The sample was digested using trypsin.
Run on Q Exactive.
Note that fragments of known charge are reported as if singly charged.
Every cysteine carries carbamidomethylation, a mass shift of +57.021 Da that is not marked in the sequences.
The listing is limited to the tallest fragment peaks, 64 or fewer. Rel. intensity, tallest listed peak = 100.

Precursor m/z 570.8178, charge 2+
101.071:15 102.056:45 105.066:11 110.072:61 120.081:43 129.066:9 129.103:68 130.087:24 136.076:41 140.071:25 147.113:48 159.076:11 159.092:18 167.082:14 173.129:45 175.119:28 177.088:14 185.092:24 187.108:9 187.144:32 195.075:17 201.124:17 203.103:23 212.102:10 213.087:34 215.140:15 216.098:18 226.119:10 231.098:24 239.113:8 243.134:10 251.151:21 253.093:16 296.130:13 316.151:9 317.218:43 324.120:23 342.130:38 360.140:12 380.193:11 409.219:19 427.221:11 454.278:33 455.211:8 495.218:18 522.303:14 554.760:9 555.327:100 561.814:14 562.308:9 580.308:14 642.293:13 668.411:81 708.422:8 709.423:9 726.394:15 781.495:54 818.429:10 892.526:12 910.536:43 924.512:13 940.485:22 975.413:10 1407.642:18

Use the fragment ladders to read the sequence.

A precursor at m/z 570.8178 with charge 2+ means a neutral mass of 1139.621 Da.

y series, C-terminal end first, starting from the mass of water plus a proton (19.018):
y1 147.113: +128.095 = K
y3 317.218: +170.105 = a gap, perhaps A + V, or G + L/I
y4 454.278: +137.060 = H
y5 555.327: +101.049 = T
y6 668.411: +113.084 = L/I
y7 781.495: +113.084 = L/I
y8 910.536: +129.041 = E
Gap from the last y ion to MH+: 230.09 = a gap, perhaps E + T, or M + V

b series, N-terminal end first, starting from the mass of a proton (1.007):
b2 231.098: +230.091 = a gap, perhaps E + T, or M + V
b3 360.140: +129.042 = E

From these steps alone: (230.091 Da)ELLTH(170.105 Da)K. Mass does not tell L from I, so L stands for either.

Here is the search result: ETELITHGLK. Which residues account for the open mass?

230.091: ET, 230.090 by calculation
170.105: GL, 170.106 by calculation
Peptide mass: 1139.619 Da (calculated).

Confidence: 0.99
Matched peaks: 102.056 [a1]; 110.072 [imm. H]; 129.103 [y1-18]; 130.087 [y1-17]; 147.113 [y1]; 187.144 [int(IT-28)]; 203.103 [a2]; 213.087 [b2-18]; 215.140 [int(IT)]; 231.098 [b2]; 239.113 [int(TH)]; 243.134 [int(EL)]; 317.218 [y3]; 342.130 [b3-18]; 360.140 [b3]; 409.219 [int(ITHG)]; 454.278 [y4]; 455.211 [b4-18]; 555.327 [y5]; 561.814 [prec-18(2+)]; 562.308 [prec-17(2+)]; 668.411 [y6]; 781.495 [y7]; 892.526 [y8-18]; 910.536 [y8]